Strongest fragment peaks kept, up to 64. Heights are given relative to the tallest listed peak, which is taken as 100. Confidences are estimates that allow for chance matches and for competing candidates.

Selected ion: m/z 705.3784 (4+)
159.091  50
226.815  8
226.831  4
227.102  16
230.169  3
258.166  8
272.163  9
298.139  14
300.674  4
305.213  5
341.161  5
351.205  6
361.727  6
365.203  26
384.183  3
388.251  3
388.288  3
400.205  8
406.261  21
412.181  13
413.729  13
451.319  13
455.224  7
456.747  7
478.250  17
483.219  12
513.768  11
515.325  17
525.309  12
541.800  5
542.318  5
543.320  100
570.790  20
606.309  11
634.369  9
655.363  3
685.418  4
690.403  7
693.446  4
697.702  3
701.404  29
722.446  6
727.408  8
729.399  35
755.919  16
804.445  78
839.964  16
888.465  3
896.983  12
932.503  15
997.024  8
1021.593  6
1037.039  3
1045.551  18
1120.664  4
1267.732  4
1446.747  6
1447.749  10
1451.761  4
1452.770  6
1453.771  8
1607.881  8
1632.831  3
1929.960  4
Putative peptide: (tmtpro)-THWPEANAPGWFVALDRDK(tmtpro)
Probability: 0.99
Lower-ranked matches: none close
PTMs: a TMTpro tag on the N-terminus and a TMTpro tag on K19
Explained intensity: 83%
Protein: Hemolysin-type calcium binding protein / bacteriocin (frpC, Q6ML14)
Residues: 276-294
Taxon: Bdellovibrio bacteriovorus
Order taken from the database: A14-D16, R17-D18
Peak identities:
- b(2), 543.320
- y(11)++, 804.445
- immonium W, 159.091
- b(3), 729.399
- a(3), 701.404
- b(3)++, 365.203
- b(1), 406.261
- b(7)++, 570.790
- y(16)++, 1045.551
- a(2), 515.325
- b(5)++, 478.250
- y(12)++, 839.964
- y(10)++, 755.919
- internal-PE, 227.102
- y(14)++, 932.503
- internal-PEA, 298.139
- y(1), 451.319
- internal-PEAN, 412.181
- b(4)++, 413.729
- y(13)++, 896.983
- b(2)-H2O, 525.309
- internal-PEANA, 483.219
- b(8)++, 606.309
- b(6)++, 513.768
- y(8)++, 634.369
- b(2)++, 272.163
- y(11), 1607.881
- y(15)++, 997.024
- y(9)++, 727.408
- y(3), 722.446
- y(3)++, 361.727
- y(6), 1021.593
- internal-PGW, 341.161
- whole tag, 305.213
- y(8), 1267.732
- y(7), 1120.664
- y(16)-NH3++, 1037.039
- y(13)-NH3++, 888.465

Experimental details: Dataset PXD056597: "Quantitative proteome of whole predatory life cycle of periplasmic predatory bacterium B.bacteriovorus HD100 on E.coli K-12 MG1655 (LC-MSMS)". Sampled organism(s): Bdellovibrio bacteriovorus HD100. Experimental condition: strain: HD100 and K-12 MG1655; material: cell pellet; genotype: wild type; medium: Ca/HEPES buffer. enzyme=trypsin. Spectra from Orbitrap Fusion Lumos.